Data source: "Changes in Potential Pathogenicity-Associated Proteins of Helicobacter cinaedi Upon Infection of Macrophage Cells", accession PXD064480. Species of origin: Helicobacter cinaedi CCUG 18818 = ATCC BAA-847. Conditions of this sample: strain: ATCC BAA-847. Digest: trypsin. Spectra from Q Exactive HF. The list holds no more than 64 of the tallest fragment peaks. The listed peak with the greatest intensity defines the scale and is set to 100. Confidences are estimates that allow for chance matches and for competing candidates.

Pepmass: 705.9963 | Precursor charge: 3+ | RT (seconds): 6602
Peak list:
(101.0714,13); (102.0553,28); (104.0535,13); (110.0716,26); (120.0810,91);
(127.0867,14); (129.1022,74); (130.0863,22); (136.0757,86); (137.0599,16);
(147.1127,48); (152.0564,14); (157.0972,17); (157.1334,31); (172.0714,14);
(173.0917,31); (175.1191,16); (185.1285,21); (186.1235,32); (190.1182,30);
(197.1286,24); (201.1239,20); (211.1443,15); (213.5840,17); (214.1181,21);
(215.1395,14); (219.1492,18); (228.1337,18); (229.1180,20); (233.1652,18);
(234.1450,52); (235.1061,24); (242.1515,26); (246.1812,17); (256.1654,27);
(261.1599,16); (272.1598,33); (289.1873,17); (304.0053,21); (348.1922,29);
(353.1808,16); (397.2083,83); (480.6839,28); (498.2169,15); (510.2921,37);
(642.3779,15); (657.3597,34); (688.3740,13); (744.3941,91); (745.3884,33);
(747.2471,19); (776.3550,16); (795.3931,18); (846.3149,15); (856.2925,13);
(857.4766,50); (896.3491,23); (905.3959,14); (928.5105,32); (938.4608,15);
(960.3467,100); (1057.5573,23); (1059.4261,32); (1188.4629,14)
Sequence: NVM(+15.99)HTMDDVEALSFIYSK 55% or NVMHTM(+15.99)DDVEALSFIYSK 45%
Ions assigned (top candidate): 102.0553 imm(E), 104.0535 imm(M), 110.0716 imm(H), 120.0810 imm(F), 129.1022 y1-H2O, 130.0863 y1-NH3, 136.0757 imm(Y), 147.1127 y1, 157.1334 int. AL-CO, 185.1285 int. AL, 186.1235 a2, 201.1239 int. LS, 214.1181 b2, 229.1180 int. VE, 233.1652 int. FI-CO, 234.1450 y2, 235.1061 int. SF, 261.1599 int. FI, 272.1598 int. ALS, 348.1922 int. LSF, 397.2083 y3, 480.6839 b8^2, 498.2169 b4, 510.2921 y4, 657.3597 y5, 744.3941 y6, 857.4766 y7, 928.5105 y8, 960.3467 b8, 1057.5573 y9, 1059.4261 b9, 1188.4629 b10